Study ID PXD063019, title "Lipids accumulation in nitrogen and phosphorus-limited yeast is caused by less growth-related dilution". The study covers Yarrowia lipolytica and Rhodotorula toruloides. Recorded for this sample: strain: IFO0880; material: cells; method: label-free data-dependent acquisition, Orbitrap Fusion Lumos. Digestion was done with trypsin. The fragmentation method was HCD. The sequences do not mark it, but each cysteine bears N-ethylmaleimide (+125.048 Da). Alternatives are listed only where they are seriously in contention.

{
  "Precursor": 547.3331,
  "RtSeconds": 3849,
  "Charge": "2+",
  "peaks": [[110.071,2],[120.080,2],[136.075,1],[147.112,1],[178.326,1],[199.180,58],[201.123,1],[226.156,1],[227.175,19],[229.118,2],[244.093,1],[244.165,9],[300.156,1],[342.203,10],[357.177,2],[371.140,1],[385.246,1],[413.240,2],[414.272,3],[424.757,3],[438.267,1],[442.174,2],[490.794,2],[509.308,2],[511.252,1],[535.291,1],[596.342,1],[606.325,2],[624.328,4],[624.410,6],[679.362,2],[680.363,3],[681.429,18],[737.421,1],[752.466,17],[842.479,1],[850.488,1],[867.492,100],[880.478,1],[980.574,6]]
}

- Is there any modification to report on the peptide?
  No, none.

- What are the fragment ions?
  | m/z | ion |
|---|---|
| 147.112 | y1 |
| 199.180 | a2 |
| 201.123 | int ID-CO |
| 226.156 | y2-H2O |
| 227.175 | b2 |
| 229.118 | int ID |
| 244.093 | int DAG |
| 244.165 | y2 |
| 300.156 | int IDA |
| 342.203 | b3 |
| 357.177 | int IDAG |
| 385.246 | a4 |
| 413.240 | b4 |
| 414.272 | y4 |
| 490.794 | y10++ |
| 624.410 | y6 |
| 681.429 | y7 |
| 737.421 | b8 |
| 752.466 | y8 |
| 867.492 | y9 |
| 980.574 | y10 |

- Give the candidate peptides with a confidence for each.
  LIDAGPLGLPK (confidence 99%)

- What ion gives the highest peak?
  m/z 867.492 is identified as y9, representing the last 9 residues (DAGPLGLPK), charge 1+.

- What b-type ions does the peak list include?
  b2, b3, b4 and b8.

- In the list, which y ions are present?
  y1, y2, y4, y6, y7, y8, y9 and y10.

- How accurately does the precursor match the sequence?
  m/z calculated: 547.3344. Resulting error: -2.4 ppm.